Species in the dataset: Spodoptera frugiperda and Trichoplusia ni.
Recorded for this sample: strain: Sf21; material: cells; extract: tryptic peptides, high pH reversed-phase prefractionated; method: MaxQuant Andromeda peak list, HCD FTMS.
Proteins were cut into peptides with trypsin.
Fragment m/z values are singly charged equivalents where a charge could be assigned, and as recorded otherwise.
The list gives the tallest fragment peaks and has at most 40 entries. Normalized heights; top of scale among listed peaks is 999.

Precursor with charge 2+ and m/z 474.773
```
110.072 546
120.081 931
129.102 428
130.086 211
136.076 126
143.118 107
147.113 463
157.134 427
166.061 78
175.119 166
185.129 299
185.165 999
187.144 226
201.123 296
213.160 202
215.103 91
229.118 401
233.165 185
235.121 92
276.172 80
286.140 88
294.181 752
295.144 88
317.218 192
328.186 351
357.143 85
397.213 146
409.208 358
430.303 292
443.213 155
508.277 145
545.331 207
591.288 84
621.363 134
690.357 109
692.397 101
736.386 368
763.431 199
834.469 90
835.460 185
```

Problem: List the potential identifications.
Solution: IVDLVDFK - 0.99

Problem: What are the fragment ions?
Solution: 147.113 y1 +K; 294.181 y2 +F; 409.208 y3 +D; 508.277 y4 +V; 621.363 y5 +L; 736.386 y6 +D; 835.460 y7 +V; 213.160 b2 +IV; 328.186 b3 +D; 129.102 y1-H2O; 130.086 y1-NH3; 276.172 y2-H2O; 185.165 a2; 201.123 internal DL-CO; 215.103 internal VD; 229.118 internal DL; 443.213 internal DLVD; 120.081 imm(F)